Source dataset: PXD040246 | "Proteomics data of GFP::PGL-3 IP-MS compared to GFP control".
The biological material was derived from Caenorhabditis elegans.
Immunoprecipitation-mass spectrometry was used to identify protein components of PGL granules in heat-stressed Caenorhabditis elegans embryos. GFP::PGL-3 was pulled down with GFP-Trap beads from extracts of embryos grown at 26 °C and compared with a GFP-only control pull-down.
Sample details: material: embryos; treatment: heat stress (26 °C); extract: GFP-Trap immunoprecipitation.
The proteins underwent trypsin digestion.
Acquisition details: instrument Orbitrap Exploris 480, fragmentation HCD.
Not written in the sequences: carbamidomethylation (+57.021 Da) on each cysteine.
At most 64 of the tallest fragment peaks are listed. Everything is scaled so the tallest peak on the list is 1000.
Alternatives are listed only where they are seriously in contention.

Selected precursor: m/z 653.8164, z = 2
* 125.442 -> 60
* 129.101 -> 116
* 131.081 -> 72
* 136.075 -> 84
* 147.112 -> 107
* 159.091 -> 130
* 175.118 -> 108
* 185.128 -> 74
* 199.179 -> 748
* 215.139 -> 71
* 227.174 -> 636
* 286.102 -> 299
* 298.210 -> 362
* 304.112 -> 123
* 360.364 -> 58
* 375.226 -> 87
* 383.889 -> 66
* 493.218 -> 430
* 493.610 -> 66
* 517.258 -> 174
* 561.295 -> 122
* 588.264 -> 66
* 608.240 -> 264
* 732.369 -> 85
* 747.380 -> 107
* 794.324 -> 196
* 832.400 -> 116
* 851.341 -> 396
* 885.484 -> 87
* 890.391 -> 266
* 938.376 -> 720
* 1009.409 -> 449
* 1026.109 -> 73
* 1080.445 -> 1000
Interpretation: LLAASGWDGTCR
Estimated probability: 99%
Next best: none
PTMs: only the fixed ones | Chemical formula: C55H87N17O18S | Theoretical neutral mass: 1305.6136 Da | Explained intensity: 71% | Cleavages seen: 8 of 11 | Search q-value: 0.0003 | Source protein: Mitotic checkpoint protein bub-3 (bub-3, Q9XWH0) | Taxon: Caenorhabditis elegans | Residues the ladder does not order: G9-C11
Assigned peaks: 175.12 -> y1 +R, 493.22 -> y4 +GTC, 608.24 -> y5 +D, 794.32 -> y6 +W, 851.34 -> y7 +G, 938.38 -> y8 +S, 1009.41 -> y9 +A, 1080.45 -> y10 +A, 227.17 -> b2 +LL, 298.21 -> b3 +A, 588.26 -> y11-H2O^2+, 199.18 -> a2, 185.13 -> int(LA), 159.09 -> imm(W)